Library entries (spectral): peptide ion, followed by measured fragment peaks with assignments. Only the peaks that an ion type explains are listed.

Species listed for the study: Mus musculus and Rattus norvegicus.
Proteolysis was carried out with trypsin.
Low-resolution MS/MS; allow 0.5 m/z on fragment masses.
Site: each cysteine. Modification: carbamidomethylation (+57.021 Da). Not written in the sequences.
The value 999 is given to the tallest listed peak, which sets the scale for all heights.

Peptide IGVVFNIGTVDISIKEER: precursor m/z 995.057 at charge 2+
mz=415.23 ab=35 annotation=y3-H2O | mz=561.30 ab=62 annotation=y4 | mz=613.36 ab=96 annotation=b6-NH3 | mz=630.44 ab=60 annotation=b6 | mz=674.46 ab=37 annotation=y5
mz=726.57 ab=43 annotation=b7-NH3 | mz=737.41 ab=52 annotation=y13++ | mz=761.51 ab=134 annotation=y6 | mz=783.55 ab=26 annotation=b8-NH3 | mz=811.06 ab=85 annotation=y14++
mz=860.69 ab=92 annotation=y15++ | mz=874.52 ab=319 annotation=y7 | mz=875.63 ab=40 annotation=y7 iso1 | mz=1088.63 ab=176 annotation=y9 | mz=1115.54 ab=56 annotation=b11
mz=1171.57 ab=35 annotation=y10-H2O | mz=1189.71 ab=159 annotation=y10 | mz=1190.74 ab=30 annotation=y10 iso1 | mz=1228.66 ab=114 annotation=b12 or y11-H2O | mz=1246.70 ab=999 annotation=y11
mz=1247.75 ab=110 annotation=y11 iso1 | mz=1341.76 ab=39 annotation=y12-H2O | mz=1359.79 ab=212 annotation=y12 | mz=1473.80 ab=201 annotation=y13 | mz=1620.93 ab=121 annotation=y14
mz=1686.13 ab=32 annotation=b16
Chance of being right: 99%

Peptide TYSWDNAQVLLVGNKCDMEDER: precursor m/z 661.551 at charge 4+
mz=304.14 ab=62 annotation=y2 | mz=533.23 ab=169 annotation=b9++ | mz=548.18 ab=118 annotation=y4 | mz=589.65 ab=148 annotation=b10++ or y9-H2O++ | mz=598.73 ab=90 annotation=y9++
mz=627.31 ab=999 annotation=y10++ | mz=676.91 ab=556 annotation=y11++ | mz=696.02 ab=102 annotation=b12++ | mz=733.46 ab=660 annotation=y12++ | mz=789.98 ab=284 annotation=y13++
mz=793.90 ab=167 annotation=y20+++ | mz=839.56 ab=168 annotation=y14++ | mz=949.36 ab=26 annotation=b8-NH3 | mz=966.38 ab=61 annotation=b8 | mz=967.32 ab=21 annotation=b8 iso1
mz=983.08 ab=114 annotation=b17++ | mz=1053.51 ab=39 annotation=y18++ | mz=1065.40 ab=88 annotation=b9 | mz=1066.48 ab=62 annotation=b9 iso1 | mz=1178.56 ab=99 annotation=b10
mz=1179.59 ab=35 annotation=b10 iso1 | mz=1291.65 ab=24 annotation=b11
Chance of being right: 99%